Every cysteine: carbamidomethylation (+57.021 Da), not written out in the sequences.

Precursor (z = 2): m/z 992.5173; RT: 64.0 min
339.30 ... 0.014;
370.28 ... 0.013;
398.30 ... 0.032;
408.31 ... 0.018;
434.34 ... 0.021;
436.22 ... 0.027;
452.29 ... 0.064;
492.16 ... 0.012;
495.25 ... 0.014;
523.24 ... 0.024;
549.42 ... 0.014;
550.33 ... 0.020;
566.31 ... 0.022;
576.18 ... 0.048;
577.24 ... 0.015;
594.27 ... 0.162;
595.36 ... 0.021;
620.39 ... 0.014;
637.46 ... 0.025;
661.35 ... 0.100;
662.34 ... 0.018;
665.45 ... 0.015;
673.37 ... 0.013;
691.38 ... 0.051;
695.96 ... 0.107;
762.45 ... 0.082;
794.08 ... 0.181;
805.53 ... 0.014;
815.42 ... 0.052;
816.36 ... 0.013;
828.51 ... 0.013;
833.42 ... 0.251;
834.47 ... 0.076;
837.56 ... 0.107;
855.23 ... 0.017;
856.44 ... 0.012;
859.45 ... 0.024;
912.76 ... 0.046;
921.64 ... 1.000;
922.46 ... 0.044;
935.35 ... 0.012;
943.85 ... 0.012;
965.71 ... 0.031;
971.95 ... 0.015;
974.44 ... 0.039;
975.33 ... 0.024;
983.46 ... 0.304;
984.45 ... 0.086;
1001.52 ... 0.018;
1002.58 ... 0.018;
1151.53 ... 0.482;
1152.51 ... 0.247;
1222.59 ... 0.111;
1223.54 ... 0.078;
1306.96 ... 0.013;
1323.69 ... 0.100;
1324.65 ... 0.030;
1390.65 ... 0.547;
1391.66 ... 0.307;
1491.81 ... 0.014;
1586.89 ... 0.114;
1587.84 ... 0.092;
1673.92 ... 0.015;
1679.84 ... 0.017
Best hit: AAPASPVPAAPAPPQPAGMSAK, almost certain
Calculated monoisotopic mass: 1983.0248 Da | Error: -2.4 ppm | Intensity explained: 81% | Bonds covered: 13 of 21 | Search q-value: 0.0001 | Neutral mass: 1983.020 Da | Residues whose order the peaks leave open: P3-A4, P11-A12, P13-Q15, P16-A17, S20-K22
Peak identities: {"b5": 398.30, "y4": 436.22, "b6": 495.25, "a7": 566.31, "b7": 594.27, "b7 isotope": 595.36, "y7": 661.35, "y7 isotope": 662.34, "b8-H2O": 673.37, "b8": 691.38, "y15++": 695.96, "b9": 762.45, "y17++": 794.08, "b10-H2O": 815.42, "b10-H2O isotope": 816.36, "b10": 833.42, "b10 isotope": 834.47, "y18++": 837.56, "y20++": 921.64, "b12": 1001.52, "y12": 1151.53, "y12 isotope": 1152.51, "y13": 1222.59, "y13 isotope": 1223.54, "b15": 1323.69, "b15 isotope": 1324.65, "y15": 1390.65, "y15 isotope": 1391.66, "b17": 1491.81, "y17": 1586.89, "y17 isotope": 1587.84, "b19": 1679.84}

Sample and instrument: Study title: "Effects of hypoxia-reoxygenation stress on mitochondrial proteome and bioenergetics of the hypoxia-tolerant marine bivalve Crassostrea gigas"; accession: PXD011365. The sample is from Magallana gigas. Experimental condition: material: gill mitochondria; extract: phosphoprotein-enriched mitochondrial proteins. Enzymatic digestion was performed using trypsin. These are CID spectra. Expect fragment mass errors of up to 0.5 m/z.